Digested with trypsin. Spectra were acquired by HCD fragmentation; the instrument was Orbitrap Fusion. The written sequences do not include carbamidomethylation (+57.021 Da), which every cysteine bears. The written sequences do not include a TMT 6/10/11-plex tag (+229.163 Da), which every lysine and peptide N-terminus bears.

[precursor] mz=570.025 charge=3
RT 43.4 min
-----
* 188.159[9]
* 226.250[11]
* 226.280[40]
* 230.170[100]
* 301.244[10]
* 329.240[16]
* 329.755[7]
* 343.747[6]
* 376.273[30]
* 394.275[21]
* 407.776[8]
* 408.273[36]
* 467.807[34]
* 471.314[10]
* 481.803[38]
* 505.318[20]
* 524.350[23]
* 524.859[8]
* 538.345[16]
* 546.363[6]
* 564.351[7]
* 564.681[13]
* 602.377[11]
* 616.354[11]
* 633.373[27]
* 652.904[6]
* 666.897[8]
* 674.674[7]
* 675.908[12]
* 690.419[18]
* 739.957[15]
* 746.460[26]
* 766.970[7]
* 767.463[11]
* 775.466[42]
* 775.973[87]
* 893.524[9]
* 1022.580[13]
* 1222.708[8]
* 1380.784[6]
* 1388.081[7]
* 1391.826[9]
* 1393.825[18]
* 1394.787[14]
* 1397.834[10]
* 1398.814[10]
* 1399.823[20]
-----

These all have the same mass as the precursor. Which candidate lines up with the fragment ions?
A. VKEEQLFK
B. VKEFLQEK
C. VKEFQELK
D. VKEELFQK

Choice B (VKEFLQEK). How many b and y ions match? 8 for A, 14 for B, 10 for C and 8 for D.

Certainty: very high
Assigned peaks:
  230.170 cleaved tag
  481.803 b4 2+
  408.273 b3 2+
  376.273 y1
  633.373 y3
  746.460 y4
  505.318 y2
  690.419 y7 2+
  538.345 b5 2+
  329.240 b1
  564.681 parent-NH3 3+ isotope
  1022.580 y6
  602.377 b6 2+
  616.354 y3-NH3
  301.244 a1
  893.524 y5
  666.897 b7 2+
  564.351 parent-NH3 3+
  343.747 b2 2+